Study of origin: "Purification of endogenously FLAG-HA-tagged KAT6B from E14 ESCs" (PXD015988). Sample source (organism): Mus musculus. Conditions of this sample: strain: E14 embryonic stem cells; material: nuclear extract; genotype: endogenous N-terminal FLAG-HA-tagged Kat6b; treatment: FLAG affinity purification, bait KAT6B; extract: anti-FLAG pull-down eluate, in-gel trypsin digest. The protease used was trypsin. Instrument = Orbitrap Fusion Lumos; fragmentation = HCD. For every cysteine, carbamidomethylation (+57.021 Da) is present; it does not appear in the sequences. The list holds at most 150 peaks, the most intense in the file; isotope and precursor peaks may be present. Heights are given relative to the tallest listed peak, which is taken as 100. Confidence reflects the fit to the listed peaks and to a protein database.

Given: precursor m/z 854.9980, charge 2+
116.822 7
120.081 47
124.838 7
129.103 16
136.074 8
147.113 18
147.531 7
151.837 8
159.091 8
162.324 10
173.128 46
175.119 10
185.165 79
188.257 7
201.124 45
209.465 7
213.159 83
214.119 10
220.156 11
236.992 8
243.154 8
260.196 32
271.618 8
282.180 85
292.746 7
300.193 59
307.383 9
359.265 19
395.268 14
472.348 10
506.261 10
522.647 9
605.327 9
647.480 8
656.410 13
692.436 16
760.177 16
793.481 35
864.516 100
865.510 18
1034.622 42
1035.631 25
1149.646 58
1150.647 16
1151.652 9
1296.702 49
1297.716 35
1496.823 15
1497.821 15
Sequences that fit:
  VLSLFDGIATGYLVLK (0.99)
Monoisotopic mass: 1707.9811 Da
Precursor error: +0.2 ppm
Matched intensity: 75%
Bonds covered: 11 of 15
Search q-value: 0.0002
Measured neutral mass: 1707.981 Da
Residues the ladder does not order: V1-L2, L4-F5, G7-I8, G11-Y12
Marked peaks: 147.113 y1, 260.196 y2, 359.265 y3, 472.348 y4, 692.436 y6, 793.481 y7, 864.516 y8, 1034.622 y10, 1149.646 y11, 1496.823 y14, 213.159 b2, 300.193 b3, 129.103 y1-H2O, 282.180 b3-H2O, 395.268 b4-H2O, 185.165 a2, 173.128 internal LS-CO, 201.124 internal LS, 120.081 imm F, 136.074 imm Y, 1035.631 y10 isotope, 1150.647 y11 isotope, 1151.652 y11 2nd isotope, 1497.821 y14 isotope